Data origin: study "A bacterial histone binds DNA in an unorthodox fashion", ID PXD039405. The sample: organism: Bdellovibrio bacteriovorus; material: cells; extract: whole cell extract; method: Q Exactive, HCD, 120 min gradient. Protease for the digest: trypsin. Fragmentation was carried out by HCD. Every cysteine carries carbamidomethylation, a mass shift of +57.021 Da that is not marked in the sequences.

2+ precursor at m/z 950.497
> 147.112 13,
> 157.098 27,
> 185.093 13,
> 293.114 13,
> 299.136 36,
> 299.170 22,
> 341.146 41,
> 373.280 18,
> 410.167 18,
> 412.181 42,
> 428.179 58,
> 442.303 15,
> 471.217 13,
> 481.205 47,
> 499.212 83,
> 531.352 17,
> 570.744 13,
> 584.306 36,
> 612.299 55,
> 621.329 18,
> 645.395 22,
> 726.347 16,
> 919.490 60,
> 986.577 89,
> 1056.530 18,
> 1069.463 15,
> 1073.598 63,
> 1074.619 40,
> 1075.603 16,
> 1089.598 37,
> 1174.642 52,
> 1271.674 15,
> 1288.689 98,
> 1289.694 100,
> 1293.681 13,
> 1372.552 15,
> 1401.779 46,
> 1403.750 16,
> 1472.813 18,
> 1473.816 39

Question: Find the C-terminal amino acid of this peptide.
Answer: Lysine [K].

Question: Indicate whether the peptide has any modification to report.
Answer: Negative.

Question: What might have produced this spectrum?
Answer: SPGGEAINTSPMLNSALLK (near certain, 99%)

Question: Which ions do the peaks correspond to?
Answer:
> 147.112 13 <y1>,
> 157.098 27 <a2>,
> 185.093 13 <b2>,
> 293.114 13 <?>,
> 299.136 36 <b4>,
> 299.170 22 <internal AIN>,
> 341.146 41 <internal PGGE>,
> 373.280 18 <y3>,
> 410.167 18 <b5-H2O>,
> 412.181 42 <internal PGGEA>,
> 428.179 58 <b5>,
> 442.303 15 <?>,
> 471.217 13 <a6>,
> 481.205 47 <b6-H2O>,
> 499.212 83 <b6>,
> 531.352 17 <y5>,
> 570.744 13 <?>,
> 584.306 36 <a7>,
> 612.299 55 <b7>,
> 621.329 18 <?>,
> 645.395 22 <y6>,
> 726.347 16 <b8>,
> 919.490 60 <?>,
> 986.577 89 <y9>,
> 1056.530 18 <?>,
> 1069.463 15 <?>,
> 1073.598 63 <y10>,
> 1074.619 40 <?>,
> 1075.603 16 <?>,
> 1089.598 37 <?>,
> 1174.642 52 <y11>,
> 1271.674 15 <y12-NH3>,
> 1288.689 98 <y12>,
> 1289.694 100 <y12 M+1>,
> 1293.681 13 <?>,
> 1372.552 15 <?>,
> 1401.779 46 <y13>,
> 1403.750 16 <?>,
> 1472.813 18 <y14>,
> 1473.816 39 <?>